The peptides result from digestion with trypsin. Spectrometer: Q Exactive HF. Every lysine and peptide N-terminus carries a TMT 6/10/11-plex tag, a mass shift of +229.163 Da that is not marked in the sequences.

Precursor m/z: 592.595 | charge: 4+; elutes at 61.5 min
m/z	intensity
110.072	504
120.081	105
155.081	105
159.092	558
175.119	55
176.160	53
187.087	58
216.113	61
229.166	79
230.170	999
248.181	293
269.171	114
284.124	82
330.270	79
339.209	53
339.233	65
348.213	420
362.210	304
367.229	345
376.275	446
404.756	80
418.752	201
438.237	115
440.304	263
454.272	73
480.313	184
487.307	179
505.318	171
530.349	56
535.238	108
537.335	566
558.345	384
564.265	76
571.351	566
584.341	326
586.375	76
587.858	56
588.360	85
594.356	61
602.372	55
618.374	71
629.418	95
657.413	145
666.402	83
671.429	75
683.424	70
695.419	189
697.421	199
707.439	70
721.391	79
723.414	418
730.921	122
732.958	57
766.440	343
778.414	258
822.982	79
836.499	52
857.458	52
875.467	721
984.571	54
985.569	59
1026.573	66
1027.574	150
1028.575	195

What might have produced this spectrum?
{"HLGWLAEKVPGESEK": "99%"}

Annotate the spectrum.
376.275	y1
505.318	y2
721.391	y4
778.414	y5
875.467	y6
438.237	y6²⁺
666.402	y8²⁺
730.921	y9²⁺
766.440	y10²⁺
822.982	y11²⁺
367.229	b1
480.313	b2
537.335	b3
269.171	b3²⁺
723.414	b4
362.210	b4²⁺
836.499	b5
418.752	b5²⁺
454.272	b6²⁺
697.421	b8²⁺
487.307	y2-H2O
857.458	y6-H2O
339.233	a1
695.419	a4
155.081	int(PG)
284.124	int(PGE)
558.345	int(AEK)
586.375	int(EKV)
657.413	int(AEKV)
671.429	int(LAEK)
683.424	int(EKVP)
110.072	immonium H
159.092	immonium W
230.170	whole tag

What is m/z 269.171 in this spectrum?
m/z 269.171: b3²⁺, the first 3 residues (HLG), charge 2+.

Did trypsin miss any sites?
1 left uncut: after K8.